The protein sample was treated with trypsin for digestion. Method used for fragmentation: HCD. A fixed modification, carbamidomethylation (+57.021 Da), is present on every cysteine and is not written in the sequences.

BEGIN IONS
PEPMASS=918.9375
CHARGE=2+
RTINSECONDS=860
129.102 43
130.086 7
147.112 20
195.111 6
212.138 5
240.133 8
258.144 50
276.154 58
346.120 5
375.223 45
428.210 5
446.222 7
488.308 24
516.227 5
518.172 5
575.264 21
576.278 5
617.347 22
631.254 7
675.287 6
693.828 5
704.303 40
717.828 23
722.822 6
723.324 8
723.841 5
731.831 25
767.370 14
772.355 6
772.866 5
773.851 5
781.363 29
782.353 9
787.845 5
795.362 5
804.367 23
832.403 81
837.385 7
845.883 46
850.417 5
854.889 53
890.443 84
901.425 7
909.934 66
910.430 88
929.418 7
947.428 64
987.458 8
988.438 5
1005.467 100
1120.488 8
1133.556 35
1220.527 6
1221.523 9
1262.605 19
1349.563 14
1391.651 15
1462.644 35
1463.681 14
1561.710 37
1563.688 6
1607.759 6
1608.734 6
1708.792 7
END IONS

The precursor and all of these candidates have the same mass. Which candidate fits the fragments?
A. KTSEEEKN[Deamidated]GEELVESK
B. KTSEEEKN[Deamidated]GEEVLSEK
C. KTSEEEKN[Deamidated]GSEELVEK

(C)
Matched b and y ions by option: 16 for A, 19 for B and 25 for C.

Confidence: confident
Assignments: 147.112 y1, 276.154 y2, 375.223 y3, 488.308 y4, 617.347 y5, 890.443 y8, 1005.467 y9, 1133.556 y10, 1262.605 y11, 1391.651 y12, 804.367 y14(2+), 854.889 y15(2+), 446.222 b4, 575.264 b5, 704.303 b6, 832.403 b7, 947.428 b8, 1220.527 b11, 1349.563 b12, 675.287 b12(2+), 1462.644 b13, 731.831 b13(2+), 1561.710 b14, 781.363 b14(2+), 845.883 b15(2+), 129.102 y1-H2O, 130.086 y1-NH3, 258.144 y2-H2O, 987.458 y9-H2O, 988.438 y9-NH3, 795.362 y14-H2O(2+), 212.138 b2-H2O, 428.210 b4-H2O, 929.418 b8-H2O, 722.822 b13-H2O(2+), 772.355 b14-H2O(2+), 909.934 precursor-H2O(2+), 910.430 precursor-NH3(2+), 346.120 int SEE, 516.227 int EEEK, 723.324 b13-H2O(2+) 13C, 1221.523 b11 13C